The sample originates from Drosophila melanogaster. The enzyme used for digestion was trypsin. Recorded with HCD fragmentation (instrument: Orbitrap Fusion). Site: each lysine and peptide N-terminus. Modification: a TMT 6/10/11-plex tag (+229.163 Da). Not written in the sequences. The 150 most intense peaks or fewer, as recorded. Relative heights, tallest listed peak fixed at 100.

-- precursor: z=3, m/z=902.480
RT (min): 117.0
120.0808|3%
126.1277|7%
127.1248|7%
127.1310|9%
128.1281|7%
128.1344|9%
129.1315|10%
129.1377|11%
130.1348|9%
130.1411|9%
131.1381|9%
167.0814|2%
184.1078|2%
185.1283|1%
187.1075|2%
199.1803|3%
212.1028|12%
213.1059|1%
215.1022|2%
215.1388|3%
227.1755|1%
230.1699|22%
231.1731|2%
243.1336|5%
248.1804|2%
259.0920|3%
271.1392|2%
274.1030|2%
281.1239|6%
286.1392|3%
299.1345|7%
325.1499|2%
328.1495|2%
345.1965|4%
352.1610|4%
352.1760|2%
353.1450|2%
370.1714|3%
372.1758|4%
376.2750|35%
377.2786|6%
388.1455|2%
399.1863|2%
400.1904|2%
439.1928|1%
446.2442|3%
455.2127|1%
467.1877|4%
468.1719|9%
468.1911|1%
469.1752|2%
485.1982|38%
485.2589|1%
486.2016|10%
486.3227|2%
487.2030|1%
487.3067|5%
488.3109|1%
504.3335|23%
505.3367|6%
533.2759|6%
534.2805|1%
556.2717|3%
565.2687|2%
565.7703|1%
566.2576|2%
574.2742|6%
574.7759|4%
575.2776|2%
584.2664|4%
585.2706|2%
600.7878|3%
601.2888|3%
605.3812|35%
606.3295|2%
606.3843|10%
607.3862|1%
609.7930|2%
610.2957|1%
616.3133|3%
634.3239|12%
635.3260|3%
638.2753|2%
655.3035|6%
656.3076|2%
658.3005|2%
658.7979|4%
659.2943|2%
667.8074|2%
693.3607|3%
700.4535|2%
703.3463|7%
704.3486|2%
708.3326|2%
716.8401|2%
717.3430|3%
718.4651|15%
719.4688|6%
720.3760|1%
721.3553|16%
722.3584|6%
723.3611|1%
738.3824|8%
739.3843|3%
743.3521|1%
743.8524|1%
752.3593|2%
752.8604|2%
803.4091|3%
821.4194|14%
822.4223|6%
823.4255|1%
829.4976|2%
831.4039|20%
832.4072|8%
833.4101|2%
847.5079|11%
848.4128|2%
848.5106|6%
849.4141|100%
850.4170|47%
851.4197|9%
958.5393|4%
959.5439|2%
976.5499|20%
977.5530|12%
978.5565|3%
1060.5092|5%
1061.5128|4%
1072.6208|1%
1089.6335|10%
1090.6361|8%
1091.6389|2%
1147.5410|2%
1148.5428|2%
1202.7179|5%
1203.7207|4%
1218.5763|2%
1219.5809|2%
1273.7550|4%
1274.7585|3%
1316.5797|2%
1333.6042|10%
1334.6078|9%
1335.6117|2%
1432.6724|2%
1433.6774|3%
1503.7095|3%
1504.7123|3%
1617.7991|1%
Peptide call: DTSTSQPNSADVALIEELTQK (99%)
Molecular formula: C109[13C]8H195N27[15N]2O43
Protein match: Uncharacterized protein, isoform C (Dmel\CG6454, Q8IMW9)
Residues: 255-275
Measured neutral mass: 2704.418 Da
Order not fixed by the main ion series: P7-N8
Fragment assignments: [(376.2750, "y1+"), (504.3335, "y2+"), (605.3812, "y3+"), (718.4651, "y4+"), (847.5079, "y5+"), (976.5499, "y6+"), (1089.6335, "y7+"), (1202.7179, "y8+"), (1273.7550, "y9+"), (345.1965, "b1+"), (446.2442, "b2+"), (533.2759, "b3+"), (634.3239, "b4+"), (721.3553, "b5+"), (849.4141, "b6+"), (1060.5092, "b8+"), (1147.5410, "b9+"), (1218.5763, "b10+"), (1333.6042, "b11+"), (1432.6724, "b12+"), (1503.7095, "b13+"), (486.3227, "y2-H2O+"), (487.3067, "y2-NH3+"), (700.4535, "y4-H2O+"), (829.4976, "y5-H2O+"), (958.5393, "y6-H2O+"), (616.3133, "b4-H2O+"), (703.3463, "b5-H2O+"), (831.4039, "b6-H2O+"), (1316.5797, "b11-NH3+"), (606.3295, "a4+"), (693.3607, "a5+"), (821.4194, "a6+"), (184.1078, "PN-CO internal"), (185.1283, "AL internal"), (187.1075, "DV-CO internal"), (199.1803, "LI-CO internal"), (212.1028, "PN internal"), (215.1022, "DV internal"), (215.1388, "LT internal"), (227.1755, "LI internal"), (243.1336, "IE internal"), (259.0920, "EE internal"), (274.1030, "SAD internal"), (281.1239, "PNS-H2O internal"), (286.1392, "ADV internal"), (299.1345, "PNS internal"), (370.1714, "PNSA internal"), (372.1758, "IEE internal"), (388.1455, "NSAD internal"), (485.1982, "PNSAD internal"), (485.2589, "LIEE internal"), (584.2664, "PNSADV internal"), (230.1699, "cleaved tag"), (126.1277, "reporter"), (127.1248, "reporter"), (127.1310, "reporter"), (128.1281, "reporter"), (128.1344, "reporter"), (129.1315, "reporter"), (129.1377, "reporter"), (130.1348, "reporter"), (130.1411, "reporter"), (131.1381, "reporter"), (213.1059, "PN internal isotope"), (231.1731, "cleaved tag isotope"), (377.2786, "y1+ isotope"), (486.2016, "PNSAD internal isotope"), (487.2030, "PNSAD internal 2nd isotope"), (488.3109, "y2-NH3+ isotope"), (505.3367, "y2+ isotope"), (534.2805, "b3+ isotope"), (585.2706, "PNSADV internal isotope"), (606.3843, "y3+ isotope"), (607.3862, "y3+ 2nd isotope"), (635.3260, "b4+ isotope"), (704.3486, "b5-H2O+ isotope"), (719.4688, "y4+ isotope"), (722.3584, "b5+ isotope"), (723.3611, "b5+ 2nd isotope"), (822.4223, "a6+ isotope"), (823.4255, "a6+ 2nd isotope"), (832.4072, "b6-H2O+ isotope"), (833.4101, "b6-H2O+ 2nd isotope"), (848.5106, "y5+ isotope"), (850.4170, "b6+ isotope"), (851.4197, "b6+ 2nd isotope"), (959.5439, "y6-H2O+ isotope"), (977.5530, "y6+ isotope"), (978.5565, "y6+ 2nd isotope"), (1061.5128, "b8+ isotope"), (1090.6361, "y7+ isotope"), (1091.6389, "y7+ 2nd isotope"), (1148.5428, "b9+ isotope"), (1203.7207, "y8+ isotope"), (1219.5809, "b10+ isotope"), (1274.7585, "y9+ isotope"), (1334.6078, "b11+ isotope"), (1335.6117, "b11+ 2nd isotope"), (1433.6774, "b12+ isotope"), (1504.7123, "b13+ isotope")]